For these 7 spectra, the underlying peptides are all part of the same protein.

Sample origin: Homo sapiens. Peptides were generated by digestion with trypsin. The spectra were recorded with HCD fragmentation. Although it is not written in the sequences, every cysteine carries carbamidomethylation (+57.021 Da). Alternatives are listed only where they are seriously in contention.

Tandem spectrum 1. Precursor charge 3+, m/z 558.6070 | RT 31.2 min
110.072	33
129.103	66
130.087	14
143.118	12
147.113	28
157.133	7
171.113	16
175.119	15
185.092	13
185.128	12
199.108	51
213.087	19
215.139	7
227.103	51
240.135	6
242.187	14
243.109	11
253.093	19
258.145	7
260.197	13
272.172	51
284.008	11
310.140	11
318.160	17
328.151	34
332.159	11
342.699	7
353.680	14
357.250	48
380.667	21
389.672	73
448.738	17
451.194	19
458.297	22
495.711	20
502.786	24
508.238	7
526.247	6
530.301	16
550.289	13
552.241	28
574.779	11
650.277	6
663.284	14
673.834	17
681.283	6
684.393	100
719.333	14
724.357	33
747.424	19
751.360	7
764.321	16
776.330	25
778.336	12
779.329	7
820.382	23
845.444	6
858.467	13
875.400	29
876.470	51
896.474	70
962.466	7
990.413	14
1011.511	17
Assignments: 147.113 (y(1) +K) | 260.197 (y(2) +L) | 357.250 (y(3) +P) | 458.297 (y(4) +T) | 684.393 (y(6) +PE) | 342.699 (y(6)²⁺) | 896.474 (y(8) +PD) | 448.738 (y(8)²⁺) | 574.779 (y(10)²⁺ +HD) | 673.834 (y(12)²⁺ +PT) | 724.357 (y(13)²⁺ +T) | 227.103 (b(2) +PE) | 328.151 (b(3) +T) | 526.247 (b(5) +PT) | 332.159 (b(6)²⁺ +H) | 778.336 (b(7) +D) | 389.672 (b(7)²⁺) | 990.413 (b(9) +PD) | 495.711 (b(9)²⁺) | 129.103 (y(1)-H2O) | 130.087 (y(1)-NH3) | 242.187 (y(2)-H2O) | 310.140 (b(3)-H2O) | 508.238 (b(5)-H2O) | 380.667 (b(7)-H2O²⁺) | 650.277 (b(12)-H2O²⁺) | 199.108 (a(2)) | 185.092 (int. DP-CO) | 213.087 (int. DP) | 253.093 (int. HD) | 451.194 (int. PTHD) | 110.072 (immonium H)
Candidates:
1. PETPTHDPDPETPLK (99%)

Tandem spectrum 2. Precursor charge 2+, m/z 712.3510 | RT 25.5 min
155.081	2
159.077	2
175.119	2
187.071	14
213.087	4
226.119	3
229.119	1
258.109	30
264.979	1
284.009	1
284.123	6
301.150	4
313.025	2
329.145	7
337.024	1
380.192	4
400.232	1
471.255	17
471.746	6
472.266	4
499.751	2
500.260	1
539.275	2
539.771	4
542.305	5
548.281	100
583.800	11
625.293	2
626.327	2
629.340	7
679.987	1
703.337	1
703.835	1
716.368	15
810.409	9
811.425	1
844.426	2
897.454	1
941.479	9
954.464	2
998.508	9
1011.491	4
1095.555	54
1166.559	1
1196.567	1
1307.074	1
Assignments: 175.119 (y(1) +R) | 542.305 (y(5)) | 629.340 (y(6) +S) | 716.368 (y(7) +S) | 844.426 (y(8) +Q) | 941.479 (y(9) +P) | 998.508 (y(10) +G) | 499.751 (y(10)²⁺) | 1095.555 (y(11) +P) | 548.281 (y(11)²⁺) | 583.800 (y(12)²⁺ +A) | 187.071 (b(2) +GE) | 258.109 (b(3) +A) | 329.145 (b(4) +A) | 539.275 (y(11)-H2O²⁺) | 539.771 (y(11)-NH3²⁺) | 159.077 (a(2)) | 301.150 (a(4)) | 703.835 (precursor-NH3²⁺) | 155.081 (int. PG) | 226.119 (int. PQ) | 380.192 (int. PGPQ)
Candidates:
1. GEAAPGPQSSAPAQR (99%)

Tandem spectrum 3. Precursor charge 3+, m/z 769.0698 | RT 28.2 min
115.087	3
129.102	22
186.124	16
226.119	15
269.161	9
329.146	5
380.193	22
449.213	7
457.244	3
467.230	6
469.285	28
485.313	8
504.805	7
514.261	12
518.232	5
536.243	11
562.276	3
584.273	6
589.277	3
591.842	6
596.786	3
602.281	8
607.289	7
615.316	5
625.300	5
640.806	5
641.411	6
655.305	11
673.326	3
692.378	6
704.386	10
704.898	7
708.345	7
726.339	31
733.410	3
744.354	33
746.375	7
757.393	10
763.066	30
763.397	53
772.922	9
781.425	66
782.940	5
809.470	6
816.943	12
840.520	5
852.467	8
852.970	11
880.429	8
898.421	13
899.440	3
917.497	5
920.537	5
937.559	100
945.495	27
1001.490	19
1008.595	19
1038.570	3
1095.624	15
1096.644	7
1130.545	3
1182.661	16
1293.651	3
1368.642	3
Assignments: 485.313 (y(4)) | 641.411 (y(5) +R) | 840.520 (y(7) +AQ) | 937.559 (y(8) +P) | 469.285 (y(8)²⁺) | 1008.595 (y(9) +A) | 504.805 (y(9)²⁺) | 1095.624 (y(10) +S) | 1182.661 (y(11) +S) | 591.842 (y(11)²⁺) | 704.386 (y(13)²⁺ +PQ) | 781.425 (y(15)²⁺ +PG) | 816.943 (y(16)²⁺ +A) | 852.467 (y(17)²⁺ +A) | 945.495 (y(19)²⁺ +GE) | 602.281 (b(6)) | 673.326 (b(7) +A) | 744.354 (b(8) +A) | 898.421 (b(10) +PG) | 562.276 (b(12)²⁺ +PQ) | 1368.642 (b(15) +SSA) | 129.102 (y(1)-H2O) | 920.537 (y(8)-NH3) | 772.922 (y(15)-NH3²⁺) | 584.273 (b(6)-H2O) | 655.305 (b(7)-H2O) | 726.339 (b(8)-H2O) | 880.429 (b(10)-H2O) | 596.786 (b(13)-H2O²⁺) | 763.066 (precursor-H2O³⁺) | 763.397 (precursor-NH3³⁺) | 186.124 (int. GK) | 226.119 (int. PQ) | 329.146 (int. GEAA) | 380.193 (int. PGPQ) | 852.970 (y(17)²⁺ M+1)
Candidates:
1. ETGKGEAAPGPQSSAPAQRPQLK (99%)

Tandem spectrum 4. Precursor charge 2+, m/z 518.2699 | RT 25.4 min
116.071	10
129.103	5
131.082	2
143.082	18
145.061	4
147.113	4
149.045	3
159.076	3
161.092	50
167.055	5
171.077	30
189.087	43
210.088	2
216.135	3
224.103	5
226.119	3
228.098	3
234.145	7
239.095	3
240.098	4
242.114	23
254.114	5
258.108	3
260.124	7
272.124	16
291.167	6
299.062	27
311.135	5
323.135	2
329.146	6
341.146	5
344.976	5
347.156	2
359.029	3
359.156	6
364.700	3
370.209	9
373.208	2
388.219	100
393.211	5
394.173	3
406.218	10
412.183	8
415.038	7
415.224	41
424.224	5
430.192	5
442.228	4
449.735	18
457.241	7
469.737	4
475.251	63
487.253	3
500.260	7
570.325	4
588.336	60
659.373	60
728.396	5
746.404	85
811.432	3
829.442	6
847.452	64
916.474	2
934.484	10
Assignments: 147.113 (y(1) +K) | 234.145 (y(2) +S) | 291.167 (y(3) +G) | 388.219 (y(4) +P) | 475.251 (y(5) +S) | 588.336 (y(6) +L) | 659.373 (y(7) +A) | 746.404 (y(8) +S) | 847.452 (y(9) +T) | 934.484 (y(10) +S) | 189.087 (b(2) +TS) | 129.103 (y(1)-H2O) | 216.135 (y(2)-H2O) | 370.209 (y(4)-H2O) | 457.241 (y(5)-H2O) | 570.325 (y(6)-H2O) | 728.396 (y(8)-H2O) | 364.700 (y(8)-H2O²⁺) | 829.442 (y(9)-H2O) | 415.224 (y(9)-H2O²⁺) | 916.474 (y(10)-H2O) | 171.077 (b(2)-H2O) | 272.124 (b(3)-H2O) | 359.156 (b(4)-H2O) | 430.192 (b(5)-H2O) | 161.092 (a(2)) | 131.082 (int. SA-CO) | 145.061 (int. GS) | 159.076 (int. SA) | 224.103 (int. SPG-H2O) | 242.114 (int. SPG) | 260.124 (int. TSA) | 329.146 (int. SPGS) | 347.156 (int. STSA) | 373.208 (int. TSAL)
Candidates:
1. TSTSALSPGSK (99%)

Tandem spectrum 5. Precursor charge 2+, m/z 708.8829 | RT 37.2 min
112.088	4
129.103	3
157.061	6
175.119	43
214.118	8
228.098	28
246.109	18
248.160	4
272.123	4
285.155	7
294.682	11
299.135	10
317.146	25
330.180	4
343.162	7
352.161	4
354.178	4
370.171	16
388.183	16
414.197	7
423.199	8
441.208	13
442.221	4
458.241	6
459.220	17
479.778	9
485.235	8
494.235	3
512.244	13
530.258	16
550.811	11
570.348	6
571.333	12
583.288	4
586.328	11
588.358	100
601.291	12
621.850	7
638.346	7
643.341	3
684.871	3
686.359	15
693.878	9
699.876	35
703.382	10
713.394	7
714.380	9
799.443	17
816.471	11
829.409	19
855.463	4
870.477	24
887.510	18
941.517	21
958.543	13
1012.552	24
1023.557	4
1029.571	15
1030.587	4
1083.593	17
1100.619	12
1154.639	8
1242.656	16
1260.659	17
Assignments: 175.119 (y(1) +R) | 588.358 (y(5)) | 703.382 (y(6) +D) | 816.471 (y(7) +L) | 887.510 (y(8) +A) | 958.543 (y(9) +A) | 479.778 (y(9)²⁺) | 1029.571 (y(10) +A) | 1100.619 (y(11) +A) | 550.811 (y(11)²⁺) | 586.328 (y(12)²⁺ +A) | 621.850 (y(13)²⁺ +A) | 246.109 (b(3) +SSA) | 317.146 (b(4) +A) | 388.183 (b(5) +A) | 459.220 (b(6) +A) | 530.258 (b(7) +A) | 601.291 (b(8) +A) | 714.380 (b(9) +L) | 829.409 (b(10) +D) | 1242.656 (b(14)) | 570.348 (y(5)-H2O) | 571.333 (y(5)-NH3) | 686.359 (y(6)-NH3) | 799.443 (y(7)-NH3) | 870.477 (y(8)-NH3) | 941.517 (y(9)-NH3) | 1012.552 (y(10)-NH3) | 1083.593 (y(11)-NH3) | 1154.639 (y(12)-NH3) | 157.061 (b(2)-H2O) | 228.098 (b(3)-H2O) | 299.135 (b(4)-H2O) | 370.171 (b(5)-H2O) | 441.208 (b(6)-H2O) | 512.244 (b(7)-H2O) | 583.288 (b(8)-H2O) | 699.876 (precursor-H2O²⁺) | 214.118 (int. AAA) | 285.155 (int. AAAA) | 112.088 (immonium R-NH3)
Candidates:
1. SSAAAAAALDLSGRR (99%)

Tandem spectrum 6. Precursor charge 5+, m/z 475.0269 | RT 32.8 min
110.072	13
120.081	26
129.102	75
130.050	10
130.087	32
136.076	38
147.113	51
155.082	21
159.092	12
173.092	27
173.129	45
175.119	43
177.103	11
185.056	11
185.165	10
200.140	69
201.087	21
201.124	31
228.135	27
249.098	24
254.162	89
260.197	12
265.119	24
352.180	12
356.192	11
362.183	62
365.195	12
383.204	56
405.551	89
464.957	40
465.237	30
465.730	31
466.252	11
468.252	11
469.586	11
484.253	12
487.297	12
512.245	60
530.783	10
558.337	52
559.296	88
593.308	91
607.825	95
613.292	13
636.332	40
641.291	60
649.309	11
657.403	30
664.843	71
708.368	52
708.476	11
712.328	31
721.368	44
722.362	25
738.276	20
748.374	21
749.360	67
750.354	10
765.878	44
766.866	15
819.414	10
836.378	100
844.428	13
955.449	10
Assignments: 147.113 (y(1) +K) | 260.197 (y(2) +L) | 530.783 (y(9)²⁺) | 559.296 (y(10)²⁺ +G) | 607.825 (y(11)²⁺ +P) | 405.551 (y(11)³⁺) | 636.332 (y(12)²⁺ +G) | 664.843 (y(13)²⁺ +G) | 708.368 (y(14)²⁺ +S) | 765.878 (y(15)²⁺ +D) | 254.162 (b(2) +RP) | 383.204 (b(3) +E) | 512.245 (b(4) +E) | 641.291 (b(5) +E) | 712.328 (b(6) +A) | 129.102 (y(1)-H2O) | 130.087 (y(1)-NH3) | 365.195 (b(3)-H2O) | 484.253 (a(4)) | 613.292 (a(5)) | 155.082 (int. GP) | 173.092 (int. EA-CO) | 201.087 (int. EA)
Candidates:
1. RPEEEAEDSGGPGEDRETLGLK (99%)

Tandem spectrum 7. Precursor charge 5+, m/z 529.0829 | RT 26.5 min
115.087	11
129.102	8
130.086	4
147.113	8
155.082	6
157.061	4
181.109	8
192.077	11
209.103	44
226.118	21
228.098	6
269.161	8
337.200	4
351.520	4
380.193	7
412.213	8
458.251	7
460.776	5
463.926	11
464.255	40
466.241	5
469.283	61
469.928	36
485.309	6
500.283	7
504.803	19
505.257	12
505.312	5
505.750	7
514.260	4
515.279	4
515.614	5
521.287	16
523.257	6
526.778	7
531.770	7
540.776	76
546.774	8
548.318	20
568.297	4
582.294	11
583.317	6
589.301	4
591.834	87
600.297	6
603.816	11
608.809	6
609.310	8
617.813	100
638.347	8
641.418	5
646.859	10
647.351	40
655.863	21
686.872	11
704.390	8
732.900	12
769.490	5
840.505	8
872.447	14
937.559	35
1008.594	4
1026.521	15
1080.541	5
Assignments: 147.113 (y(1) +K) | 485.309 (y(4) +PQL) | 840.505 (y(7) +AQR) | 937.559 (y(8) +P) | 469.283 (y(8)²⁺) | 1008.594 (y(9) +A) | 504.803 (y(9)²⁺) | 548.318 (y(10)²⁺ +S) | 591.834 (y(11)²⁺ +S) | 655.863 (y(12)²⁺ +Q) | 704.390 (y(13)²⁺ +P) | 469.928 (y(13)³⁺) | 732.900 (y(14)²⁺ +G) | 521.287 (y(15)³⁺ +P) | 209.103 (b(2) +AH) | 337.200 (b(3) +K) | 466.241 (b(4) +E) | 505.257 (b(10)²⁺) | 1080.541 (b(11) +A) | 540.776 (b(11)²⁺) | 589.301 (b(12)²⁺ +P) | 617.813 (b(13)²⁺ +G) | 412.213 (b(13)³⁺) | 129.102 (y(1)-H2O) | 130.086 (y(1)-NH3) | 583.317 (y(11)-NH3²⁺) | 646.859 (y(12)-H2O²⁺) | 647.351 (y(12)-NH3²⁺) | 531.770 (b(11)-H2O²⁺) | 608.809 (b(13)-H2O²⁺) | 181.109 (a(2)) | 155.082 (int. PG) | 226.118 (int. PQ) | 380.193 (int. PGPQ) | 609.310 (b(13)-H2O²⁺ M+1)
Candidates:
1. AHKETGKGEAAPGPQSSAPAQRPQLK (99%)

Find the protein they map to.
Protein phosphatase 1 regulatory subunit 15A (PPP1R15A, O75807).

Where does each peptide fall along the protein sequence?
RPEEEAEDSGGPGEDRETLGLK (78-99), TSTSALSPGSK (206-216), AHKETGKGEAAPGPQSSAPAQRPQLK (275-300), ETGKGEAAPGPQSSAPAQRPQLK (278-300), GEAAPGPQSSAPAQR (282-296), PETPTHDPDPETPLK (538-552), SSAAAAAALDLSGRR (659-673).

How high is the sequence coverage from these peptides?
That is 89 of 674 residues, so 13%.